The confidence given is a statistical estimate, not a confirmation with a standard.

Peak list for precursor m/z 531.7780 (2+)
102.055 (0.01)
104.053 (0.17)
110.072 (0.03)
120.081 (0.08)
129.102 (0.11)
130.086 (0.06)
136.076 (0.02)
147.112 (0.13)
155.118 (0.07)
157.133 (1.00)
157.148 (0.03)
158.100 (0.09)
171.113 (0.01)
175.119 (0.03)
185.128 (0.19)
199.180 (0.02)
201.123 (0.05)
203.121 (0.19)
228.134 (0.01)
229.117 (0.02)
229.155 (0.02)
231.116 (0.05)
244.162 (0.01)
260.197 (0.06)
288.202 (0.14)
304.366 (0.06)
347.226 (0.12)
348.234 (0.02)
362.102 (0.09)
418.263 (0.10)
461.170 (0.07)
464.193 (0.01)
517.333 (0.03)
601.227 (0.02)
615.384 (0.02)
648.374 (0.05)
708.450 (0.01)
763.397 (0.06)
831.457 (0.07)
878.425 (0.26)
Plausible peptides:
  AIDDMVASLK	99%
Monoisotopic mass: 1061.5427 Da; Mass error: -1.2 ppm; Bond coverage: 8 of 9; Residues whose order the peaks leave open: A1-I2
Annotated peaks: M immonium = 104.053; y1-H2O = 129.102; y1-NH3 = 130.086; y1 = 147.112; a2 = 157.133; int(VA) = 171.113; b2 = 185.128; int(SL) = 201.123; int(MV-CO) = 203.121; int(ID) = 229.117; int(MV) = 231.116; y2 = 260.197; y3 = 347.226; int(DDM) = 362.102; y4 = 418.263; int(DDMV) = 461.170; y5 = 517.333; y6 = 648.374; y7 = 763.397; y8 = 878.425

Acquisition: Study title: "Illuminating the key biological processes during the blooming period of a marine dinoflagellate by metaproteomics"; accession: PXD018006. The analysed material came from Prorocentrum donghaiense. The sample: material: cells (field phytoplankton); setting: coastal sea, dinoflagellate bloom area; extract: tryptic peptides, high-pH reversed-phase fraction. Proteolysis was carried out with trypsin. Instrument: Q Exactive HF (fragmentation by HCD).